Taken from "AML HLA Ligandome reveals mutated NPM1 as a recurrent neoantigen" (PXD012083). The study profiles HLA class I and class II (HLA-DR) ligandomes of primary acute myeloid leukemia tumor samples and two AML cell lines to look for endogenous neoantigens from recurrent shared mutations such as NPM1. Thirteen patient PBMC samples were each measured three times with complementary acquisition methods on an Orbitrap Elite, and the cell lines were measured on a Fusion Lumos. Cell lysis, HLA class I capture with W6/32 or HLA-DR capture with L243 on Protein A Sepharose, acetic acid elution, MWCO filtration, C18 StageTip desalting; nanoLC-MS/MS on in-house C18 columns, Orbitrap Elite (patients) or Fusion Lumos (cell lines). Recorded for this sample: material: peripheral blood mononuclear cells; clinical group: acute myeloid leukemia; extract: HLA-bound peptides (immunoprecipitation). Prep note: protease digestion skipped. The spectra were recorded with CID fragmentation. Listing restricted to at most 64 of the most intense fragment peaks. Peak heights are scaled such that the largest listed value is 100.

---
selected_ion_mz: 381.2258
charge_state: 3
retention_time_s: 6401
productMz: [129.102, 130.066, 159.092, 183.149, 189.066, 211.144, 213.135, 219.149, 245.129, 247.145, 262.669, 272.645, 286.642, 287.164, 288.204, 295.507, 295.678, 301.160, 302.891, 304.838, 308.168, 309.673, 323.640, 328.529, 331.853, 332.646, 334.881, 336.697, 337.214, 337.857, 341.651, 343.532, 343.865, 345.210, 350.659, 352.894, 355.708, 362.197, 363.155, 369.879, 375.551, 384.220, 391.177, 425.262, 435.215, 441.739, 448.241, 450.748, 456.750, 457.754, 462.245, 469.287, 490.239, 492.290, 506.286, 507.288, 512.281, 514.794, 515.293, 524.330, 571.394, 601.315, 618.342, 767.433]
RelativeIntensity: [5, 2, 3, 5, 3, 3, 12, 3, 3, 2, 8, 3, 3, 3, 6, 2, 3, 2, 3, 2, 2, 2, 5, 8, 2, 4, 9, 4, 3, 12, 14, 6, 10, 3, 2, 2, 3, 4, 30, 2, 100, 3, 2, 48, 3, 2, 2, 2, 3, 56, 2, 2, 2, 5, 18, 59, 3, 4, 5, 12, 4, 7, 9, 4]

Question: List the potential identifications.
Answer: KVFGWVHRL [high]

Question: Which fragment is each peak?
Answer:
m/z 375.551: precursor-NH3(3+)
m/z 507.288: y(8)(2+)
m/z 457.754: y(7)(2+)
m/z 425.262: y(3)
m/z 213.135: y(3)(2+)
m/z 524.330: y(4)
m/z 618.342: b(5)
m/z 262.669: y(4)(2+)
m/z 601.315: b(5)-NH3
m/z 288.204: y(2)
m/z 767.433: y(6)
m/z 384.220: y(6)(2+)
m/z 355.708: y(5)(2+)
m/z 211.144: b(2)-NH3
m/z 159.092: imm. W
m/z 219.149: int(VF-CO)
m/z 301.160: b(5)-NH3(2+)
m/z 309.673: b(5)(2+)
m/z 391.177: int(FGW)
m/z 247.145: int(VF)

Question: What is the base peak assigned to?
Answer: m/z 375.551 is precursor-NH3(3+): the whole peptide after loss of ammonia.